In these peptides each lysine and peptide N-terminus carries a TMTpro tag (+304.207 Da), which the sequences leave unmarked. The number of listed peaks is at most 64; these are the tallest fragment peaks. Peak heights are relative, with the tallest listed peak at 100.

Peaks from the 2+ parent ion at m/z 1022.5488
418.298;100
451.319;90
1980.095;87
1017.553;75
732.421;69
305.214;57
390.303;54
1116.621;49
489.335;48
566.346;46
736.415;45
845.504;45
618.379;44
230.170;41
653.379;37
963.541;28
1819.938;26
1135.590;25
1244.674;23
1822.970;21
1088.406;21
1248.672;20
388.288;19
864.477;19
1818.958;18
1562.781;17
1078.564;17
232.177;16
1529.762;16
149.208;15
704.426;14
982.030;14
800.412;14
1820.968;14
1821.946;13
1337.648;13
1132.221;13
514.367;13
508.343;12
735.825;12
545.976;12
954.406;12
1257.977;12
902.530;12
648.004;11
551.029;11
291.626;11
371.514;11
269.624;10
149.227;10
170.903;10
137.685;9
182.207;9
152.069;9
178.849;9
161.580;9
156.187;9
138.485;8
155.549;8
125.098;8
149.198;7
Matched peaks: 305.214 is tag ion | 390.303 is a_1 | 418.298 is b_1 | 451.319 is y_1 | 489.335 is b_2 | 566.346 is y_2 | 618.379 is b_3 | 653.379 is y_3 | 704.426 is a_4 | 732.421 is b_4 | 736.415 is y_4-CH4SO | 800.412 is y_4 | 845.504 is b_5 | 864.477 is y_5-CH4SO | 902.530 is b_6 | 963.541 is y_6-CH4SO | 1017.553 is b_7 | 1078.564 is y_7-CH4SO | 1116.621 is b_8 | 1135.590 is y_8-CH4SO | 1244.674 is b_9 | 1248.672 is y_9-CH4SO
Matches: {"IAENLGDVQM[Oxidation]SDK": "99%"}
Mods: oxidation on M10
Formula: C74[13C]14H148N18[15N]4O30S
Calculated monoisotopic mass: 2043.0804 Da
Bond coverage: 12 of 12
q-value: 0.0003
Measured neutral mass: 2043.083 Da
Order not fixed by the main ion series: none

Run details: Material from Mus musculus was analysed. Sample details: strain: C57BL/6J; genotype: wild type; mixed in run: ages 6, 15, 24 and 30 months. The sample was digested using trypsin. Acquisition was done on Orbitrap Fusion Lumos.